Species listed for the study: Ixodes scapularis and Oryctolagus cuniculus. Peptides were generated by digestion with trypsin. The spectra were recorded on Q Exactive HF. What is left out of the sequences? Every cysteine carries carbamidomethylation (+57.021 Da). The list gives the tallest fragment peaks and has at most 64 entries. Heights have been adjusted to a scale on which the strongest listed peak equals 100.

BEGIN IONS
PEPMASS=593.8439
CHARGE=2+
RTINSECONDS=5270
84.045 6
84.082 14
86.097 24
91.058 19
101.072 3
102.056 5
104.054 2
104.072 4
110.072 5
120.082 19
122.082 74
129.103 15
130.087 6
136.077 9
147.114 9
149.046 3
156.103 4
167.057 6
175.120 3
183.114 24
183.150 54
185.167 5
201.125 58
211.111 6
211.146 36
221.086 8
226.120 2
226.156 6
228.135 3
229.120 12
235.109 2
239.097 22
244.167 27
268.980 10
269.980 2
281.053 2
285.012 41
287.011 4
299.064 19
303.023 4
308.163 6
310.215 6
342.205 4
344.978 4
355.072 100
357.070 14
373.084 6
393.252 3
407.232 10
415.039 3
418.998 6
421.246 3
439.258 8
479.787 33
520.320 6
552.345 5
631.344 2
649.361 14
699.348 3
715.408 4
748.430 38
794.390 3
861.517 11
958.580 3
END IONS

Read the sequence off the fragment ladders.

The precursor sits at m/z 593.8439 with charge 2+, so the neutral mass is 1185.673 Da.

y series from the C-terminal end, starting value H2O + H+ (19.018):
y1 147.114: +128.096 = K
y2 244.167: +97.053 = P
y3 407.232: +163.065 = Y
y4 520.320: +113.088 = L/I
y5 649.361: +129.041 = E
y6 748.430: +99.069 = V
y7 861.517: +113.087 = L/I
From the last y ion to the intact peptide (MH+): 325.16 = residues not identified by this step

b ladder (N-terminus first), start = proton (1.007):
b2 229.120: +228.113 = tentatively D + L/I, or E + V, or M + P, order unknown
b4 439.258: +210.138 = tentatively L/I + P, order unknown

From b 229.120, y 861.517 and the neutral mass: 97.05 = P

That gives [228.113 Da]PLVELYPK; these steps do not settle the rest. L stands for leucine or isoleucine, which have the same mass.

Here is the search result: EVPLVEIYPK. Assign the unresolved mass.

EV accounts for the 228.113 gap (calc. 228.111).
The peptide's calculated mass is 1185.665 Da.

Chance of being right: 99%
Interpreted peaks: 84.045 (imm(E-18)); 84.082 (imm(K-17)); 86.097 (imm(L/I)); 102.056 (a1); 129.103 (y1-18); 130.087 (y1-17); 136.077 (imm(Y)); 147.114 (y1); 201.125 (a2); 211.111 (b2-18); 226.156 (y2-18); 229.120 (b2); 244.167 (y2); 308.163 (b3-18); 310.215 (int(VPL)); 342.205 (int(LVE)); 407.232 (y3); 421.246 (b4-18); 439.258 (b4); 479.787 (y8^2); 520.320 (y4); 552.345 (int(PLVEI)); 631.344 (y5-18); 649.361 (y5); 715.408 (int(PLVEIY)); 748.430 (y6); 861.517 (y7)